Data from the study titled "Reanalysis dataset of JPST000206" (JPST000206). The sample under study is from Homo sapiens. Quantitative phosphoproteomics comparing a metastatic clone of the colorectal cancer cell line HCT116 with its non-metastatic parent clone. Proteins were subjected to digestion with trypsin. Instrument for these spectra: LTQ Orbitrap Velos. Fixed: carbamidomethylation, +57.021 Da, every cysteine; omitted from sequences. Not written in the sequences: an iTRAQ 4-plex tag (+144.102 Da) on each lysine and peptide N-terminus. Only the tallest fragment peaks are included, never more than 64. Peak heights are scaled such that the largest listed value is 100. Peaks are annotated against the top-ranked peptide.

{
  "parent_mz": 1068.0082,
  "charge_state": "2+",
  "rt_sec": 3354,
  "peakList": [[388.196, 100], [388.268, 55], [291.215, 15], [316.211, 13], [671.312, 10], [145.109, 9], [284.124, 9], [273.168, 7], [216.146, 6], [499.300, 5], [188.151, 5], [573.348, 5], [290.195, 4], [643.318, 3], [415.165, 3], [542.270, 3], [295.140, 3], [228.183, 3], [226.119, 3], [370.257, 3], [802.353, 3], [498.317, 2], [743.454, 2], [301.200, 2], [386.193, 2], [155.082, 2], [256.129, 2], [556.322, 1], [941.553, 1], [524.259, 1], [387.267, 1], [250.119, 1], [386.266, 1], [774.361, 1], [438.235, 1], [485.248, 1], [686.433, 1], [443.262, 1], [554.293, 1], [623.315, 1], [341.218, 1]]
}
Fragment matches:
291.22: y(1)+
388.27: y(2)+
573.35: y(4)+
686.43: y(5)+
743.45: y(6)+
941.55: y(8)+
216.15: b(1)+
273.17: b(2)+
388.20: b(3)+
485.25: b(4)+
542.27: b(5)+
671.31: b(6)+
802.35: b(7)+
370.26: y(2)-H2O+
498.32: y(3)-H2O+
499.30: y(3)-NH3+
556.32: y(4)-NH3+
524.26: b(5)-H2O+
188.15: a(1)+
643.32: a(6)+
774.36: a(7)+
155.08: internal-PG
226.12: internal-PQ
256.13: internal-PTG
284.12: internal-PGE
415.17: internal-PGEM
554.29: internal-PTGLGQ
145.11: intact tag
Ranked matches: {"AGDPGEMPQS[+79.9663]PTGLGQPK": 0.99}
Mods: phosphorylation on S10 | Precursor error: +0.4 ppm | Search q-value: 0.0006 | From protein: Bromodomain adjacent to zinc finger domain protein 2A (BAZ2A, Q9UIF9) | Position in protein: 1388-1405 | Protein's organism: Homo sapiens | Neutral mass: 2134.002 Da | Order taken from the database: P8-S10, P11-T12, G15-Q16